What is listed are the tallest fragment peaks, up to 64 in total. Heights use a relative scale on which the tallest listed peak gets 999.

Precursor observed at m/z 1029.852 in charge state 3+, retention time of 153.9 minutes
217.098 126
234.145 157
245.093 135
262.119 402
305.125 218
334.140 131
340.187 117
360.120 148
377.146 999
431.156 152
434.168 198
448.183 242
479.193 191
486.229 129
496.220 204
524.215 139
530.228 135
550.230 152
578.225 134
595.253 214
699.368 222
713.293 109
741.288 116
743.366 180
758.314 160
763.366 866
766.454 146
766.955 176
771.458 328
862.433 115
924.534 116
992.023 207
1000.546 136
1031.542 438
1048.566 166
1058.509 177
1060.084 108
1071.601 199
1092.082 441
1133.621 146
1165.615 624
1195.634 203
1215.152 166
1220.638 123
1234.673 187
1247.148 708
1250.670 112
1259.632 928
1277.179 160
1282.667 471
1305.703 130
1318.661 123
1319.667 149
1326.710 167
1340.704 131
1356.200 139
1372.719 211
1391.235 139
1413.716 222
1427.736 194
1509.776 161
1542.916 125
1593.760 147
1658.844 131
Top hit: FNDFAYFSLFNVLHLPATQVPM[+15.9949]GLDSK [very high]
Mods: oxidation on M22; Formula: C145H211N33O40S; Backbone bonds with an ion: 14 of 26; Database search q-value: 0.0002; Protein match: LD38433p (Dmel\CG5112, Q9VBQ5); Precursor neutral mass: 3086.534 Da; Order not fixed by the main ion series: F1-N2, F10-L13, P16-Q19, P21-D25, S26-K27
What each peak is: 234.145: y_2 | 763.366: y_7 | 862.433: y_8 | 1259.632: y_12 | 1372.719: y_13 | 1509.776: y_14 | 992.023: y_18^2+ | 1048.566: y_19^2+ | 1092.082: y_20^2+ | 1165.615: y_21^2+ | 1247.148: y_22^2+ | 1282.667: y_23^2+ | 1356.200: y_24^2+ | 1413.716: y_25^2+ | 262.119: b_2 | 377.146: b_3 | 524.215: b_4 | 595.253: b_5 | 758.314: b_6 | 699.368: y_7-CH4SO | 1195.634: y_12-CH4SO | 1060.084: y_20-CH4SO^2+ | 1133.621: y_21-CH4SO^2+ | 1215.152: y_22-CH4SO^2+ | 1250.670: y_23-CH4SO^2+ | 245.093: b_2-NH3 | 360.120: b_3-NH3 | 578.225: b_5-NH3 | 741.288: b_6-NH3 | 496.220: a_4 | 334.140: DFA internal | 448.183: NDFA internal | 530.228: PM[+15.9949]GLD internal

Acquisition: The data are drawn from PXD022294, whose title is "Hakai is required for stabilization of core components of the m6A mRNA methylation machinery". The sample comes from Drosophila melanogaster. Conditions of this sample: strain: S2R+; material: cells; silac mix: Hakai knockdown (heavy) vs lacZ control knockdown (light), forward. The proteins had been digested by trypsin. The spectra come from Q Exactive Plus, and fragmentation was by HCD.